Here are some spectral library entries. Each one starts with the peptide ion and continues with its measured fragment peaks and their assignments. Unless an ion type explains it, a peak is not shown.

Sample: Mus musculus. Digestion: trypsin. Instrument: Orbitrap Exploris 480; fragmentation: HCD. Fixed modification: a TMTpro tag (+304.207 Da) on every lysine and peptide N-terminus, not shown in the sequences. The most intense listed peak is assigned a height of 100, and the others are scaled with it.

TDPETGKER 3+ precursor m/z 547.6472
141.066 1 internal TG-H2O
158.094 2 y(1)-NH3
159.077 2 internal TG
175.121 17 y(1)
199.109 2 internal PE-CO
227.105 4 internal PE
304.164 2 y(2)
305.217 5 cleaved tag
406.266 5 b(1)
447.775 9 y(5)²⁺
490.337 2 internal GK
503.284 3 b(2)-H2O
521.294 79 b(2)
560.823 100 y(7)²⁺
591.384 2 internal TGK
618.342 4 b(3)
619.379 2 internal GKE
669.389 2 b(7)²⁺
719.394 2 a(4)
747.391 5 b(4)
776.465 3 y(4)-NH3
793.493 2 y(4)
877.510 2 y(5)-NH3
894.542 3 y(5)
946.528 3 internal PETGKE
1103.611 2 y(7)-NH3
1120.638 11 y(7)
1235.671 2 y(8)
Confidence: 0.99

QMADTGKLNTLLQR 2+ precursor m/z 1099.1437
158.093 3 y(1)-NH3
175.120 34 y(1)
286.153 4 y(2)-NH3
303.180 7 y(2)
305.216 18 cleaved tag
405.281 15 a(1)
416.265 12 y(3)
433.276 54 b(1)
529.349 9 y(4)
536.322 7 a(2)
564.318 24 b(2)
607.361 3 a(3)
630.399 12 y(5)
635.355 12 b(3)
670.883 4 b(7)²⁺
673.931 3 y(9)²⁺
724.455 36 y(10)²⁺
744.441 18 y(6)
750.384 48 b(4)
781.969 3 y(11)²⁺
784.447 3 b(9)²⁺
834.973 6 b(10)²⁺
851.432 5 b(5)
857.527 15 y(7)
883.007 7 y(13)²⁺
891.518 7 b(11)²⁺
948.057 6 b(12)²⁺
1012.085 5 b(13)²⁺
1090.138 14 prec-H2O²⁺
1090.633 38 prec-NH3²⁺
1289.839 3 y(8)
1340.759 10 b(7)
1346.856 17 y(9)
1429.893 3 y(10)-H2O
1430.887 7 y(10)-NH3
1447.903 100 y(10)
1453.843 3 b(8)
1545.905 8 y(11)-NH3
1562.934 21 y(11)
1567.884 5 b(9)
1633.970 23 y(12)
1747.984 4 y(13)-NH3
1765.012 30 y(13)
1895.107 4 b(12)
Confidence: 0.99